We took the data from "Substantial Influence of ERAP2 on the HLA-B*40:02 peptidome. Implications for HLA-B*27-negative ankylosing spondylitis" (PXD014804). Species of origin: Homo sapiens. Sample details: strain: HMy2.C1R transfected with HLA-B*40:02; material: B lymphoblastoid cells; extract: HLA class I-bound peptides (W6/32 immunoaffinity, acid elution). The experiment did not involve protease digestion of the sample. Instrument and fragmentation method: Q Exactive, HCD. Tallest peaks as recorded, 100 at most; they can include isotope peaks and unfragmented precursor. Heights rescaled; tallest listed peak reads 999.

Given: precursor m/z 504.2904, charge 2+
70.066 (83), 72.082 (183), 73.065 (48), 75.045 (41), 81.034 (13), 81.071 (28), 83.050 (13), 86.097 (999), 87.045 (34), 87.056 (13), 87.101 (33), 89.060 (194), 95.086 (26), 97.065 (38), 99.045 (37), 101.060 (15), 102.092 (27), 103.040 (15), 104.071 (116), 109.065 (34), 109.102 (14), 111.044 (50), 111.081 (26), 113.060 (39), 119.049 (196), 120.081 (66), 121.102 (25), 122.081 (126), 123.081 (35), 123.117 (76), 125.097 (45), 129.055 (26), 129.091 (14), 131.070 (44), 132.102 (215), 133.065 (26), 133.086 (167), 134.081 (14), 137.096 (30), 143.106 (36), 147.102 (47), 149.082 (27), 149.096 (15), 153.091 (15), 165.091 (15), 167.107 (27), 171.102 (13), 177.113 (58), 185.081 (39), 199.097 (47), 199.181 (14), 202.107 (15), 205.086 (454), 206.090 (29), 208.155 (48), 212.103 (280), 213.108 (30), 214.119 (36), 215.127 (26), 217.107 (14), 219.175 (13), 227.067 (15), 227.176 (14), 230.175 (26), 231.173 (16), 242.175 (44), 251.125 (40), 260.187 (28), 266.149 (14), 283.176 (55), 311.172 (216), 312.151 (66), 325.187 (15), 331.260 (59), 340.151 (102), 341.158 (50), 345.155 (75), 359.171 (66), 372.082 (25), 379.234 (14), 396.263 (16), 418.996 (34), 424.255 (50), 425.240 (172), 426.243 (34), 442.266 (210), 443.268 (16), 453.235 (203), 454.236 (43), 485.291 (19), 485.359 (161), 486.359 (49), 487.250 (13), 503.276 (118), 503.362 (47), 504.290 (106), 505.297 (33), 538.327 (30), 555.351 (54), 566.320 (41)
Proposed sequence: (pyro)-QDILIPNVL
Probability: 98%
Runners-up: nothing close
Mods: cyclisation to pyroglutamate on the N-terminus; Chemical formula: C47H78N10O14; Calculated monoisotopic mass: 1006.5699 Da; Error: -3.6 ppm; Explained intensity: 42%; Cleavages seen: 6 of 8; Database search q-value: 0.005; Protein match: A-kinase anchor protein 13 (AKAP13, Q12802); Protein positions: 1113-1121; Neutral mass: 1006.566 Da; Stretches of unproven order: Q1-D2, P6-N7
Marked peaks: 70.07 Imm-P, 72.08 Imm-V, 86.10 Imm-L/I, 87.06 Imm-N, 87.10 Imm-L/I 13C, 132.10 y1, 227.07 b2, 231.17 y2, 311.17 int(PNV), 325.19 int(IPN), 340.15 b3, 341.16 b3 13C, 424.26 y4-H2O, 425.24 y4-NH3, 426.24 y4-NH3 13C, 442.27 y4, 443.27 y4 13C, 453.24 b4, 454.24 b4 13C, 504.29 p++, 538.33 y5-NH3, 555.35 y5, 566.32 b5